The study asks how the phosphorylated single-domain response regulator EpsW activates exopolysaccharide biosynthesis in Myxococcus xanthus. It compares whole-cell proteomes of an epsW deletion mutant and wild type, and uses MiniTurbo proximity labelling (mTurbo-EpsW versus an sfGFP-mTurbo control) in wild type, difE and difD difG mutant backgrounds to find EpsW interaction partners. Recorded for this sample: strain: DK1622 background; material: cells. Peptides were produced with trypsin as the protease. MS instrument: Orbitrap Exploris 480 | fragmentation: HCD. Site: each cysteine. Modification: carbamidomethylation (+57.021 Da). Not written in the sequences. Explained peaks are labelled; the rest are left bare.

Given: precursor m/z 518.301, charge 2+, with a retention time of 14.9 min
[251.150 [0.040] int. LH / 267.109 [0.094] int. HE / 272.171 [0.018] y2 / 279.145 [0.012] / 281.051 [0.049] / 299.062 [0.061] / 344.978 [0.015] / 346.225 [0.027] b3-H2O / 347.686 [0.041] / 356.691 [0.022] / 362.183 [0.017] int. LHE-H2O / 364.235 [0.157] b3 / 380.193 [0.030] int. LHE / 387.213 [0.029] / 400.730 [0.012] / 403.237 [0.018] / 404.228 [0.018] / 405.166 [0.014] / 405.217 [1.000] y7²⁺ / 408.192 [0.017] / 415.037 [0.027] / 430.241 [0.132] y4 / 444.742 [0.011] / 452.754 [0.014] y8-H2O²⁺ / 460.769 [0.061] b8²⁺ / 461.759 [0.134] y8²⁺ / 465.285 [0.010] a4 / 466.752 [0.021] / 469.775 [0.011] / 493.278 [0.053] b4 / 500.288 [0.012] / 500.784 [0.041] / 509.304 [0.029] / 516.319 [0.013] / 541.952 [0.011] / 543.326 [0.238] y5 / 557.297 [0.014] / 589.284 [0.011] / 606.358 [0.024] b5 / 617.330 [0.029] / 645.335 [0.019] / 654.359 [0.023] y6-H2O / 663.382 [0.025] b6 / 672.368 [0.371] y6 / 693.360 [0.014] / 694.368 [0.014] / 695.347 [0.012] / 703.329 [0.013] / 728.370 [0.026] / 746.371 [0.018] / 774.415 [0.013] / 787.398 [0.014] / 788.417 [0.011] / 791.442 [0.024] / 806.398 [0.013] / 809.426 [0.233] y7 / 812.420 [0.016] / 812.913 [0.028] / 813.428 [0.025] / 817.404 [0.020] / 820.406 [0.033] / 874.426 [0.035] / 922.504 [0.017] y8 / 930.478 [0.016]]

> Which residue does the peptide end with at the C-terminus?
Proline [P].

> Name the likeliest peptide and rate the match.
LLHELGTRP (0.99)

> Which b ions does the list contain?
b3, b4, b5, b6 and b8.

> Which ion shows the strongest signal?
At m/z 405.217 the ion is y7²⁺, which denotes the last 7 residues (HELGTRP), charge 2+.